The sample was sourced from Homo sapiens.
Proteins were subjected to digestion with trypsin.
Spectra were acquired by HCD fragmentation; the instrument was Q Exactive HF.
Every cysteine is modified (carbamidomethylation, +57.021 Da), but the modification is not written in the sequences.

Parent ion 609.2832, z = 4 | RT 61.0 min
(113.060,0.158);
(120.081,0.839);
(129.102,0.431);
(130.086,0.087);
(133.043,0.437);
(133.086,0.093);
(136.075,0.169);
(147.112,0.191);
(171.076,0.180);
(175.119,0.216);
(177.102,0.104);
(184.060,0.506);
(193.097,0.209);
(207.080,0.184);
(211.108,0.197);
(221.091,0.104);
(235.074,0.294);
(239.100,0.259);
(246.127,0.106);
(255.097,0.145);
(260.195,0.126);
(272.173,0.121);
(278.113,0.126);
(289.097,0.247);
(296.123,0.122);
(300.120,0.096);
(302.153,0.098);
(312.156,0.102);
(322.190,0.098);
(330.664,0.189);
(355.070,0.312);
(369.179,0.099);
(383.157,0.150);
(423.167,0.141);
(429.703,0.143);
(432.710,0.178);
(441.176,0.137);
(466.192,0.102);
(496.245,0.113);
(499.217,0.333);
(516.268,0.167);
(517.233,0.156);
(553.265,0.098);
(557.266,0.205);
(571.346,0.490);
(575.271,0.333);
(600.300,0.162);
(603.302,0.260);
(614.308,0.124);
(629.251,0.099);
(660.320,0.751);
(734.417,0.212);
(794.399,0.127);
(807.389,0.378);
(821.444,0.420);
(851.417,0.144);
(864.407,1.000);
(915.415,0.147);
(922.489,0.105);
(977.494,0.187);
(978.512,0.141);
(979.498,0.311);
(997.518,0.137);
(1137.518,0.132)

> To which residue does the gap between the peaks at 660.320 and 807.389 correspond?
Observed difference: 147.069. Matching residue: phenylalanine (F). Residue mass: 147.068.

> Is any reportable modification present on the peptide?
The answer is yes: oxidation on M1.

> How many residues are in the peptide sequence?
Residue count: 21.

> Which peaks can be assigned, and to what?
120.081 immonium F, 133.043 immonium C(cam), 171.076 b(2)-CH4SO+, 175.119 y(1)+, 207.080 a(2)+, 235.074 b(2)+, 300.120 b(3)-CH4SO+, 302.153 y(5)++, 322.190 y(2)+, 330.664 y(6)++, 432.710 y(8)++, 496.245 b(9)-H2O++, 516.268 y(4)+, 603.302 y(5)+, 660.320 y(6)+, 807.389 y(7)+, 864.407 y(8)+, 977.494 y(9)+, 1137.518 y(10)+

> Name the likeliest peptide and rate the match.
M[+15.9949]SESGFKLLCQCLGFGSGHFR
ID confidence: firm

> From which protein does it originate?
Fibronectin (FN1, P02751), residues 2315 to 2335.